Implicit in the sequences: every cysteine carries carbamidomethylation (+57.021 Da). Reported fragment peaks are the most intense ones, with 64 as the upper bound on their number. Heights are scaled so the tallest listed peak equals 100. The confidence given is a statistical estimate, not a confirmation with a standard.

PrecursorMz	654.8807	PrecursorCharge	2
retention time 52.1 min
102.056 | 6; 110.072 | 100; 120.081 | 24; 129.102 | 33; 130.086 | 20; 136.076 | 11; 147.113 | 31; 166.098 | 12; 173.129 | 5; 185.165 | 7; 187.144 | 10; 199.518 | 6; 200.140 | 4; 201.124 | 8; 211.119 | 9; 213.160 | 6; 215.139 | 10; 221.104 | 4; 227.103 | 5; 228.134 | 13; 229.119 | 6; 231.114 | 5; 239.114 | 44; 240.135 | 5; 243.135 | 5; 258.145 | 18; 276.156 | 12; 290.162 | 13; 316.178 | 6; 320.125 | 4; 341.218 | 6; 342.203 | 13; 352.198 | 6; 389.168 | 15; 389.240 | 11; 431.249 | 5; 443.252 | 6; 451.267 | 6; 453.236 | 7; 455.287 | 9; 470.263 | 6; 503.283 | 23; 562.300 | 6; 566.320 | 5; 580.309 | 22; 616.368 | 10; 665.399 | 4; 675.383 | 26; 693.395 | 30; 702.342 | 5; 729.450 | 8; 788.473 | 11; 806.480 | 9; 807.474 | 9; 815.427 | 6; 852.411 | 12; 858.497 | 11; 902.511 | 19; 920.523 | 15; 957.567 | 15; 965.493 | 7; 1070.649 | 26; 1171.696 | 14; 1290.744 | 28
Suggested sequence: HTLVEIINLEK 99%
Calculated mass: 1307.7449 Da
Explained intensity: 77%
Bond coverage: 10 of 10
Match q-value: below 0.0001
Precursor neutral mass: 1307.747 Da
Interpreted peaks:
| m/z | ion |
|---|---|
| 102.056 | imm(E) |
| 110.072 | imm(H) |
| 129.102 | y1-H2O |
| 130.086 | y1-NH3 |
| 147.113 | y1 |
| 185.165 | internal-LV-CO |
| 187.144 | internal-TL-CO |
| 200.140 | internal-IN-CO |
| 201.124 | internal-VE-CO |
| 211.119 | a2 |
| 213.160 | internal-LV |
| 215.139 | internal-TL |
| 221.104 | b2-H2O |
| 228.134 | internal-IN |
| 229.119 | internal-VE |
| 239.114 | b2 |
| 243.135 | internal-EI |
| 258.145 | y2-H2O |
| 276.156 | y2 |
| 341.218 | internal-IIN |
| 342.203 | internal-LVE |
| 352.198 | b3 |
| 389.240 | y3 |
| 443.252 | internal-TLVE |
| 451.267 | b4 |
| 455.287 | internal-LVEI |
| 470.263 | internal-EIIN |
| 503.283 | y4 |
| 562.300 | b5-H2O |
| 580.309 | b5 |
| 616.368 | y5 |
| 665.399 | a6 |
| 675.383 | b6-H2O |
| 693.395 | b6 |
| 729.450 | y6 |
| 788.473 | b7-H2O |
| 806.480 | b7 |
| 858.497 | y7 |
| 902.511 | b8-H2O |
| 920.523 | b8 |
| 957.567 | y8 |
| 1070.649 | y9 |
| 1171.696 | y10 |

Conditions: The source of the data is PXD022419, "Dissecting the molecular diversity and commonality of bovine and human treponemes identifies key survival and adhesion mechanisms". Conditions of this sample: organism: Treponema phagedenis; material: cell pellet. enzyme=trypsin. Acquisition instrument: Q Exactive.